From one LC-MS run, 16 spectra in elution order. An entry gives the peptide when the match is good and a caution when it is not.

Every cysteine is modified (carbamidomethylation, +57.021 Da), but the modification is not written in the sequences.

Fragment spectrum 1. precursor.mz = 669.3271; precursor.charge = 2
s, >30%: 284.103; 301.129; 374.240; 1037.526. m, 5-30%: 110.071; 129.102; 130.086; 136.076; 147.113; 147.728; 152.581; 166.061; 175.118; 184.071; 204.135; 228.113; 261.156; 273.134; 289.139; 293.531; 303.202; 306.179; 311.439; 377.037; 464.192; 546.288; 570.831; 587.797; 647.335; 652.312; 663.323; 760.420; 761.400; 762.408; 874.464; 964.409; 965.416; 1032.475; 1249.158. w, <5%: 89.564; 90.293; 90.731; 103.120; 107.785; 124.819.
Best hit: YHYNLTGDIGGK (prob. 99%)
Modified residues: none; Elemental formula: C60H88N16O19; Share of listed intensity explained: 66%; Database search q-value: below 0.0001; Precursor neutral mass: 1336.640 Da; Order taken from the database: G7-D8
Explained peaks:
110.071 immonium H
129.102 y1-H2O
130.086 y1-NH3
136.076 immonium Y
147.113 y1
204.135 y2
261.156 y3
273.134 a2
301.129 b2
374.240 y4
464.192 b3
546.288 y6
587.797 y11++
647.335 y7
760.420 y8
874.464 y9
964.409 b8
1037.526 y10

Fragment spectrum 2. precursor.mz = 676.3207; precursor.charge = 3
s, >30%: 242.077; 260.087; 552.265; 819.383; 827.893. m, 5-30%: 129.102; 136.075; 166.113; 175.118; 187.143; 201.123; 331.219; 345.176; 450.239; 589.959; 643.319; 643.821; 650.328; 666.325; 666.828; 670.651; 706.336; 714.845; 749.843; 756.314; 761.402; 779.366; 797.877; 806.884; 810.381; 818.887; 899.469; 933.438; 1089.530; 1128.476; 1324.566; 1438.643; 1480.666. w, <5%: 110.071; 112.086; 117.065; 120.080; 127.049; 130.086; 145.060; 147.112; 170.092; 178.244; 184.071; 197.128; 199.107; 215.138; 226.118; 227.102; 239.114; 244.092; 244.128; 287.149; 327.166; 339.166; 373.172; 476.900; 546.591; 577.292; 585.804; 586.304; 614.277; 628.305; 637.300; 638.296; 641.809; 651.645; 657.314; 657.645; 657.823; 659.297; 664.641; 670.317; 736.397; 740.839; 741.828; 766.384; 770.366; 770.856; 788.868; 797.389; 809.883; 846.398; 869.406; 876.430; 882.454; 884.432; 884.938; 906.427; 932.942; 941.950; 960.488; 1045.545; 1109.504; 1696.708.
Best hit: GSDIPEEERDYYLERR (prob. 99%)
Modified residues: none; Elemental formula: C86H131N25O32; Share of listed intensity explained: 60%; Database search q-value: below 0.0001; Source protein: succinate dehydrogenase (sdhA, A0A0S3UKA6); Precursor neutral mass: 2025.940 Da; Order taken from the database: R9-D10, Y11-E14
Explained peaks:
112.086 immonium R-NH3
117.065 a2
127.049 b2-H2O
136.075 immonium Y
145.060 b2
166.113 y2++
175.118 y1
199.107 internal PE-CO
227.102 internal PE
242.077 b3-H2O
260.087 b3
331.219 y2
345.176 a4
373.172 b4
450.239 y6++
577.292 y8-NH3++
585.804 y8++
586.304 y8++ isotope
589.959 y13+++
628.305 y14+++
641.809 y9-NH3++
650.328 y9++
657.314 y15+++
657.645 y15+++ isotope
670.317 prec-H2O+++
670.651 prec-H2O+++ isotope
706.336 y10-NH3++
714.845 y10++
756.314 internal PEEERD
770.366 y11-H2O++
770.856 y11-NH3++
779.366 y11++
818.887 y12-H2O++
819.383 y12-NH3++
827.893 y12++
884.432 y13++
884.938 y13++ isotope
899.469 y6
932.942 y14-H2O++
933.438 y14-NH3++
941.950 y14++
1128.476 b10

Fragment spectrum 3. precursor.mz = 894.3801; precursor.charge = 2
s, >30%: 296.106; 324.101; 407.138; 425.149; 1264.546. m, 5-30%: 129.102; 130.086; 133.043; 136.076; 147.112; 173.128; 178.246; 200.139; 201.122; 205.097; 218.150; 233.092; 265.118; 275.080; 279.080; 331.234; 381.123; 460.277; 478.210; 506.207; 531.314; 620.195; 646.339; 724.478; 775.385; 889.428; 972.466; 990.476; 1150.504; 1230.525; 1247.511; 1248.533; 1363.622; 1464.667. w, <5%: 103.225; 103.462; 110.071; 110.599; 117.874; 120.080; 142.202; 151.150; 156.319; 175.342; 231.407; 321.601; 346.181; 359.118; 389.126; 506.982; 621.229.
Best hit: CYTVNCTNEDAELAK (prob. 99%)
Modified residues: only the fixed ones; Elemental formula: C72H114N20O29S2; Share of listed intensity explained: 83%; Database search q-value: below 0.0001; Precursor neutral mass: 1786.746 Da; Order taken from the database: C1-Y2
Explained peaks:
129.102 y1-H2O
130.086 y1-NH3
133.043 a1
136.076 immonium Y
147.112 y1
200.139 y2-H2O
201.122 y2-NH3
218.150 y2
265.118 internal YT
275.080 internal NC
296.106 a2
324.101 b2
331.234 y3
359.118 internal NED
407.138 b3-H2O
425.149 b3
460.277 y4
506.207 b4-H2O
531.314 y5
621.229 b5-NH3
646.339 y6
775.385 y7
889.428 y8
972.466 y9-H2O
990.476 y9
1150.504 y10
1247.511 y11-NH3
1264.546 y11
1363.622 y12
1464.667 y13

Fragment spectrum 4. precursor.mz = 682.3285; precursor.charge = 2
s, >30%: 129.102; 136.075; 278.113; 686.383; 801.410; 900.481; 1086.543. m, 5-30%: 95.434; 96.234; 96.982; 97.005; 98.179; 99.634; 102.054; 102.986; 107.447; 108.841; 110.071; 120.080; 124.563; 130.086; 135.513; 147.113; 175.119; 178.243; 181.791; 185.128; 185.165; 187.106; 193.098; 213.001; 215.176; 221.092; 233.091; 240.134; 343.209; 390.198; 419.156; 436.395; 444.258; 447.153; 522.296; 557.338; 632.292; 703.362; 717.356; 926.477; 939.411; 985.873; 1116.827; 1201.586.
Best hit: YNGEVDEITPAR (prob. 99%)
Modified residues: none; Elemental formula: C58H90N16O22; Share of listed intensity explained: 48%; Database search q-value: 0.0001; Source protein: D-alanine--D-alanine ligase (ddl, A0A2M8TVZ4); Precursor neutral mass: 1362.642 Da; Order taken from the database: Y1-N2, G3-E4, P10-A11
Explained peaks:
102.054 immonium E
136.075 immonium Y
175.119 y1
278.113 b2
343.209 y3
444.258 y4
447.153 b4-NH3
557.338 y5
686.383 y6
801.410 y7
900.481 y8
1086.543 y10

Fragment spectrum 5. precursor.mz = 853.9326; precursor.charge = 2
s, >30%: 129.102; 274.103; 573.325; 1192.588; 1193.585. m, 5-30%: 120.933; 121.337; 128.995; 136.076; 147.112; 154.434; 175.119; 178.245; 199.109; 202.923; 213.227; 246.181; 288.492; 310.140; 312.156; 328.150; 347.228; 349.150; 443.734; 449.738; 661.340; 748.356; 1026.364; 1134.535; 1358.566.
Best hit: TGDLKDGYNGLPETVK (prob. 90%)
Modified residues: none; Elemental formula: C74H119N19O27; Share of listed intensity explained: 60%; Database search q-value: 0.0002; Source protein: Uncharacterized protein (CUB97_08005, A0A2D3M5J7); Precursor neutral mass: 1705.851 Da; Order taken from the database: T1-D3, L4-K5, D6-L11, P12-E13
Explained peaks:
129.102 y1-H2O
136.076 immonium Y
147.112 y1
246.181 y2
274.103 b3
310.140 internal PET-H2O
328.150 internal PET
347.228 y3
573.325 y5
1134.535 b11
1192.588 y11

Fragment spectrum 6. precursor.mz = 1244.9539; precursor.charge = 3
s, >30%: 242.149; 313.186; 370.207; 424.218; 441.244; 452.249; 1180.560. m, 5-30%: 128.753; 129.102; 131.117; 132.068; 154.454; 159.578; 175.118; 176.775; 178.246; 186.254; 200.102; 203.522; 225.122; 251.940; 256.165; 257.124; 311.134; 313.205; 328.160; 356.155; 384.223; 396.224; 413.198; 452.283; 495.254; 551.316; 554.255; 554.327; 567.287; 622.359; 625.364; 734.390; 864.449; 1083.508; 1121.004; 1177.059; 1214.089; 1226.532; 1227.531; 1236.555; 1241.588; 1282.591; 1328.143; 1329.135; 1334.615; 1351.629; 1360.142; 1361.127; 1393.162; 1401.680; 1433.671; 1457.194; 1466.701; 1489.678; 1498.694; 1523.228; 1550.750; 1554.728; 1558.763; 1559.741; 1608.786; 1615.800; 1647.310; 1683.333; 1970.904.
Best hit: LQQALALEFGVQQDKVTGAHTYGGHGEQM[Oxidation]AVFASK (prob. 90%)
Modified residues: oxidation on M29; Elemental formula: C164H254N46O52S; Share of listed intensity explained: 42%; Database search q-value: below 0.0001; Precursor neutral mass: 3731.840 Da; Order taken from the database: L1-Q2, L7-E8, G10-Y22, G23-H25, G26-M29, F32-K35
Explained peaks:
129.102 y1-H2O
225.122 b2-NH3
242.149 b2
256.165 internal ALA
313.186 internal QAL
328.160 internal QQA
370.207 b3
384.223 internal QALA
424.218 b4-NH3
441.244 b4
452.249 y4
551.316 y5
554.327 b5
622.359 y6
625.364 b6
1083.508 y10
1328.143 y26-CH4SO++
1334.615 y13
1351.629 y26-NH3++
1360.142 y26++
1401.680 y27-CH4SO++
1433.671 y27++
1489.678 y28-NH3++
1554.728 y29++

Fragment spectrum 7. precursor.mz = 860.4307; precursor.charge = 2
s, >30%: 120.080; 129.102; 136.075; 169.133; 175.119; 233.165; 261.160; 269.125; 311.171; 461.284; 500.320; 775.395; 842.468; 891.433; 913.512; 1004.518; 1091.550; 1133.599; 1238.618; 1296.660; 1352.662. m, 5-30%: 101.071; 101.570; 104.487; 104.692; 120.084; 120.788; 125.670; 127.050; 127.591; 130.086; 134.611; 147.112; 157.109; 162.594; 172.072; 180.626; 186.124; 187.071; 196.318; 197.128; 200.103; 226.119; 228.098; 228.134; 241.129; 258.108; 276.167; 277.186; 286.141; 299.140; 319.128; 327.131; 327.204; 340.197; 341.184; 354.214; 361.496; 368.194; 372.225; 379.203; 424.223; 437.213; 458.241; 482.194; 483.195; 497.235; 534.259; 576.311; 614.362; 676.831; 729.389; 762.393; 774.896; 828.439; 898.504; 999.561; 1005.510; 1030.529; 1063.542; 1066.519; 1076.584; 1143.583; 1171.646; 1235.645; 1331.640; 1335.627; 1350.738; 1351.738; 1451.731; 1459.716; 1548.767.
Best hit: GNPVNFSIEWDGTKR (prob. 90%)
Modified residues: none; Elemental formula: C76H114N22O24; Share of listed intensity explained: 35%; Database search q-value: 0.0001; Precursor neutral mass: 1718.847 Da; Order taken from the database: G1-N2, G12-K14
Explained peaks:
120.080 immonium F
157.109 y1-H2O
172.072 b2
175.119 y1
241.129 a3
269.125 b3
311.171 internal NPV
340.197 a4
368.194 b4
437.213 y7-H2O++
458.241 internal PVNF
461.284 y4
576.311 y5
676.831 y11++
762.393 y6
774.896 y13++
775.395 y13++ isotope
891.433 y7
1004.518 y8
1091.550 y9
1238.618 y10
1335.627 y11-NH3
1352.662 y11
1451.731 y12
Looks chimeric with: FLYYGYALDNPAGKK [z=2] - y1 147.112, b2 261.160, b3 424.223, y5 500.320, y6 614.362, y7 729.389, y9 913.512, y11 1133.599, y12 1296.660, y13 1459.716

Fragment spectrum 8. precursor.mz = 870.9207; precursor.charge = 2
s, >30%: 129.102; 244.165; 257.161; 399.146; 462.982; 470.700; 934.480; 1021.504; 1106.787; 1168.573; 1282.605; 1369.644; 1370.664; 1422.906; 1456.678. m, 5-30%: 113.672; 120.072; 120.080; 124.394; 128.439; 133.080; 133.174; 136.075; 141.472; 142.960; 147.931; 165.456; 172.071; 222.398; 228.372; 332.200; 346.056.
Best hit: GGGLSSNFSSSNAIMGVR (prob. 90%)
Modified residues: none; Elemental formula: C71H117N23O26S; Share of listed intensity explained: 42%; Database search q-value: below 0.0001; Precursor neutral mass: 1739.827 Da; Order taken from the database: S10-R18
Explained peaks:
120.080 immonium F
172.071 b3
257.161 y2-NH3
934.480 y9
1021.504 y10
1168.573 y11
1282.605 y12
1369.644 y13
1456.678 y14

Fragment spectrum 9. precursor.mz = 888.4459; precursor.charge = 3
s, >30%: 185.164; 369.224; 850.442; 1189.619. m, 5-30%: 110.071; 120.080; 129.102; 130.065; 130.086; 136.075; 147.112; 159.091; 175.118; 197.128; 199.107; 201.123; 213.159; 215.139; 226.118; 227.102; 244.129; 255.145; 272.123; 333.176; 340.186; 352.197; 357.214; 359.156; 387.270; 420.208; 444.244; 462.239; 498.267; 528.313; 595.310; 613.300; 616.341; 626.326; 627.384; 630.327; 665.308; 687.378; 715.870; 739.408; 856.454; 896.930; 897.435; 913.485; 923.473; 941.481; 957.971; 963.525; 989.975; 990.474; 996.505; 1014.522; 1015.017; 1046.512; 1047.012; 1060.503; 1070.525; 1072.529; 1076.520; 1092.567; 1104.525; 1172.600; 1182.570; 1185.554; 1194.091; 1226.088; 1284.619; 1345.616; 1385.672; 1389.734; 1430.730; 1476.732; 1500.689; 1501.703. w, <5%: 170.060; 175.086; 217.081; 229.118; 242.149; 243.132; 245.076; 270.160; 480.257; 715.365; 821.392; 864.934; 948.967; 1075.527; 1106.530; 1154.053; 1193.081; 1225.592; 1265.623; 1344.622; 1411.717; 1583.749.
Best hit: KNTIAVNNGM[Oxidation]QSSIPEIYAGGDIVR (prob. 90%)
Modified residues: oxidation on M10; Elemental formula: C113H187N33O39S; Share of listed intensity explained: 29%; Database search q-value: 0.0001; Source protein: Glutamate synthase (NADPH), homotetrameric (gltA, A0A2M8M717); Precursor neutral mass: 2662.316 Da; Order taken from the database: K1-A5, N7-S12, S13-I14, G20-D22, I23-V24
Explained peaks:
136.075 immonium Y
175.118 y1
226.118 b2-NH3
340.186 internal IPE
387.270 y3
528.313 b5
595.310 y11++
616.341 y6
627.384 b6
687.378 y7
850.442 y8
963.525 y9
1072.529 b21-H2O++
1092.567 y10
1172.600 y11-NH3
1189.619 y11
1344.622 b13-NH3
1345.616 b13-NH3 isotope
1389.734 y13
Looks chimeric with: LVSGVDIWM[Oxidation]NTPTRPLEASGTSGEK [z=3] - y1 147.112, b2 213.159, y3 333.176, b4 357.214, y4 420.208, y7 665.308, y11 1075.527

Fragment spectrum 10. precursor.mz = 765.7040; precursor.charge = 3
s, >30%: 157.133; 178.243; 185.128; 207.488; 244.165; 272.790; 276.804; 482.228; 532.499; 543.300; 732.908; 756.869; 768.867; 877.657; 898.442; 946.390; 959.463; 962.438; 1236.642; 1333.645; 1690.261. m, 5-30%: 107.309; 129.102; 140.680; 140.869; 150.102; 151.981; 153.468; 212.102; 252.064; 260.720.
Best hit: ALETGYINKEDVPM[Oxidation]LDEWR (prob. 60%) / something else (prob. 40%)
Precursor neutral mass: 2294.090 Da
Explained peaks:
157.133 a2
185.128 b2
898.442 y7-CH4SO
962.438 y7
1333.645 b12

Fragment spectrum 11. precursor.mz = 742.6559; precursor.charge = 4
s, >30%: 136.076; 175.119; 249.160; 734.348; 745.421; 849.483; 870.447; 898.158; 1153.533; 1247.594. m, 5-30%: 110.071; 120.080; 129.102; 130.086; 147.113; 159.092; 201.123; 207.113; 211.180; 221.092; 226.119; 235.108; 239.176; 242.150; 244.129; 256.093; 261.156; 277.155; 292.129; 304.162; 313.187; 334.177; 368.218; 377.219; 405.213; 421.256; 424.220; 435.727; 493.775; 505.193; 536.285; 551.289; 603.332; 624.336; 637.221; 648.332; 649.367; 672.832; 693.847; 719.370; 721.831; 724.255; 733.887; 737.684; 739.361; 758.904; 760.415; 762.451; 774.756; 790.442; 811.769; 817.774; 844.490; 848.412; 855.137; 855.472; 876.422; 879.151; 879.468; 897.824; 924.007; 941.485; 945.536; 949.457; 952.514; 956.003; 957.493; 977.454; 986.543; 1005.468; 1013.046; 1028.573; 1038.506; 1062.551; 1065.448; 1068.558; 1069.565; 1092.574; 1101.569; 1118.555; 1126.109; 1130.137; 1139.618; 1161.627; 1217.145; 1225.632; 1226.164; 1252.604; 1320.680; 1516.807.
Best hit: IYGAIQALNLHEKPVDIM[Oxidation]TVAEELKR (prob. 99%)
Modified residues: oxidation on M18; Elemental formula: C132H219N35O40S; Share of listed intensity explained: 40%; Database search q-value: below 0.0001; Precursor neutral mass: 2966.594 Da; Order taken from the database: I1-Y2, I5-Q6, N9-L10, H11-K13, P14-V15, A21-K25
Explained peaks:
110.071 immonium H
136.076 immonium Y
175.119 y1
242.150 internal GAI
249.160 a2
277.155 b2
292.129 internal YGA
313.187 internal AIQ
334.177 b3
377.219 a4
405.213 b4
603.332 y10++
745.421 y6
758.904 y13++
774.756 y20+++
844.490 y7
855.137 y22+++
855.472 y22+++ isotope
897.824 y24+++
898.158 y24+++ isotope
924.007 y16-CH4SO++
945.536 y8
956.003 y16++
1028.573 y9-CH4SO
1069.565 y18++
1092.574 y9
1126.109 y19++
1161.627 y20++
1217.145 y21-NH3++
1320.680 y11
1516.807 y13

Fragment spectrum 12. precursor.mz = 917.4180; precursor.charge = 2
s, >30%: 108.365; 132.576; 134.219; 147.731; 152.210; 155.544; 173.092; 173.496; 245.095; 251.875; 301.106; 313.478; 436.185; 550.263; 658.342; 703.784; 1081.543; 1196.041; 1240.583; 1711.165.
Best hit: TALPM[Oxidation]CGNFIYDLM[Oxidation]R (prob. 60%) / something else (prob. 40%)
Precursor neutral mass: 1832.821 Da
Explained peaks:
173.092 b2
550.263 y4
1240.583 y10-CH4SO

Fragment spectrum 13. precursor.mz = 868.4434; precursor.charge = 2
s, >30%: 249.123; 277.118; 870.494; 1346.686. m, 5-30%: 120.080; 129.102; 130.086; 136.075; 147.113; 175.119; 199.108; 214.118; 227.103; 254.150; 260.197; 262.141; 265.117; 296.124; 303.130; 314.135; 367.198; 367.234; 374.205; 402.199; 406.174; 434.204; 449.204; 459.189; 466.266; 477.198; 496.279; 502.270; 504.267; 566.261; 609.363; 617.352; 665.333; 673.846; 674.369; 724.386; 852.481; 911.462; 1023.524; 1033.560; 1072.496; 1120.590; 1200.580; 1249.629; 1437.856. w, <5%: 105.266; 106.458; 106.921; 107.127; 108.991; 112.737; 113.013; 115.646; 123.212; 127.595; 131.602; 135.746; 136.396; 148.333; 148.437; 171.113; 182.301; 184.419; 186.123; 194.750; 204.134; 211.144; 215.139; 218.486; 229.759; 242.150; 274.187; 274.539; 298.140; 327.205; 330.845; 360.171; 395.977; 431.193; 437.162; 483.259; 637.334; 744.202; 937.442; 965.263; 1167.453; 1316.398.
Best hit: FEIPESYPVGIELDK (prob. 99%)
Modified residues: none; Elemental formula: C81H122N16O26; Share of listed intensity explained: 62%; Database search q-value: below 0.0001; Precursor neutral mass: 1734.872 Da; Order taken from the database: F1-E2, P8-V9, E12-L13
Explained peaks:
120.080 immonium F
129.102 y1-H2O
130.086 y1-NH3
136.075 immonium Y
147.113 y1
171.113 internal GI
199.108 internal PE-CO
211.144 internal IP
227.103 internal PE
249.123 a2
254.150 internal PVG
262.141 y2
277.118 b2
296.124 internal PES-H2O
314.135 internal PES
367.234 internal PVGI
477.198 internal PESY
496.279 internal PVGIE
504.267 y4
609.363 internal PVGIEL
617.352 y5
665.333 y12-NH3++
673.846 y12++
674.369 y6
852.481 y8-H2O
870.494 y8
1033.560 y9
1120.590 y10
1249.629 y11
1346.686 y12

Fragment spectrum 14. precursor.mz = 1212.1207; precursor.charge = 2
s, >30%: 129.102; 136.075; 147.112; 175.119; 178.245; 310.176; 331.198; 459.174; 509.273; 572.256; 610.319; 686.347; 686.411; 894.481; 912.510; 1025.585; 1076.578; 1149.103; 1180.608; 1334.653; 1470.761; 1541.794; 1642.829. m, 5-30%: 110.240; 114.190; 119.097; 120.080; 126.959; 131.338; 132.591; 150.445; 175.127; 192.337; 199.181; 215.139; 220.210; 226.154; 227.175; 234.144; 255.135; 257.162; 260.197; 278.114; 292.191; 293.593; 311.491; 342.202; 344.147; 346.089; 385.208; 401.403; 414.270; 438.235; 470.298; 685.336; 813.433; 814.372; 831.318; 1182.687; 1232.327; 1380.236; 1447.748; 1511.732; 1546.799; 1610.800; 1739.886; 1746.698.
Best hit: LLDDDIKVIEEVM[Oxidation]GNITAQYK (prob. 99%)
Modified residues: oxidation on M13; Elemental formula: C106H175N25O37S; Share of listed intensity explained: 43%; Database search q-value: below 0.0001; Source protein: ATP synthase subunit alpha (atpA, A0A0H5B643); Precursor neutral mass: 2422.227 Da; Order taken from the database: E10-I16
Explained peaks:
129.102 y1-H2O
136.075 immonium Y
147.112 y1
199.181 a2
227.175 b2
310.176 y2
342.202 b3
344.147 internal LDD
346.089 internal DDD
438.235 y3
459.174 internal LDDD
470.298 internal KVIE
509.273 y4
572.256 b5
610.319 y5
685.336 b6
813.433 b7
912.510 b8
1025.585 b9
1076.578 y10-CH4SO
1334.653 y12-CH4SO
1447.748 y13-CH4SO
1511.732 y13
1610.800 y14

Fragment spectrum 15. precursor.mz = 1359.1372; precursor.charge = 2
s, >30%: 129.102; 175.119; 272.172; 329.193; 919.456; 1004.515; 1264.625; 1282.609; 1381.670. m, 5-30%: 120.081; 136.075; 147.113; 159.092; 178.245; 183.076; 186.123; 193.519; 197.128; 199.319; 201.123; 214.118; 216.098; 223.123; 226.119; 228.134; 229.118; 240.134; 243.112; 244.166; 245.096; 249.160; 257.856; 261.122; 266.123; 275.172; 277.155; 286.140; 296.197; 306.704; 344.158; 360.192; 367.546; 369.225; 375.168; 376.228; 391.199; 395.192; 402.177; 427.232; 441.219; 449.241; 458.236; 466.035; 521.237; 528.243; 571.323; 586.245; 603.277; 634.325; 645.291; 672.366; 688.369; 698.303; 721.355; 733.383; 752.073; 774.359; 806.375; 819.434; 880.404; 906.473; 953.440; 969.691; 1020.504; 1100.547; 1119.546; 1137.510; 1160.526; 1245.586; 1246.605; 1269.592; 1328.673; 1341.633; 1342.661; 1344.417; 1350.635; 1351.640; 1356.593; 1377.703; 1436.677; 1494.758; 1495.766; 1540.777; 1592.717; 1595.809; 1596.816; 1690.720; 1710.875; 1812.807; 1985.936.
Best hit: SQWM[Oxidation]SENELTLVYDGQFTLEPGR with an M+1 precursor (prob. 90%)
Modified residues: oxidation on M4; Elemental formula: C119H178N30O41S; Share of listed intensity explained: 29%; Precursor neutral mass: 2716.260 Da (M+1 peak); Order taken from the database: S1-Q2, M4-L9, G15-Q16, P21-G22
Explained peaks:
120.081 immonium F
136.075 immonium Y
159.092 immonium W
175.119 y1
216.098 b2
329.193 y3
402.177 b3
458.236 y4
571.323 y5
672.366 y6
819.434 y7
1004.515 y9
1119.546 y10
1282.609 y11
1381.670 y12
1494.758 y13
1495.766 y13 isotope
1595.809 y14
1596.816 y14 isotope

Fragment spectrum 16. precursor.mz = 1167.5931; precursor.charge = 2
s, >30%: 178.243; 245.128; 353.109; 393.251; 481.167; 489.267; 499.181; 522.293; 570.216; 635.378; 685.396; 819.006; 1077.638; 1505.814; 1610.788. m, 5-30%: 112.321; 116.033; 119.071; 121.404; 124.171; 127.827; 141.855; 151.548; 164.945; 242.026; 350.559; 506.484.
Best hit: EDGSQAQLGEELPFVVIEFVK (prob. 90%)
Modified residues: none; Elemental formula: C106H164N24O35; Share of listed intensity explained: 39%; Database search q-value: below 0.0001; Precursor neutral mass: 2333.172 Da; Order taken from the database: E1-L12, P13-V16, F19-K21
Explained peaks:
393.251 y3
499.181 b5-H2O
522.293 y4
570.216 b6-H2O
635.378 y5
685.396 internal PFVVIE
1077.638 y9

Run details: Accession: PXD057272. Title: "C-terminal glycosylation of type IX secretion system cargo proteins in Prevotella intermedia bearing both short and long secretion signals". Biological source: Prevotella intermedia ATCC 25611 = DSM 20706. Recorded for this sample: strain: ATCC 25611; medium: brain-heart infusion and tryptic soy broth with hemin, vitamin K and cysteine; time: 24 h growth. Digested with trypsin. The mass spectrometer used for acquisition was Orbitrap Fusion Lumos.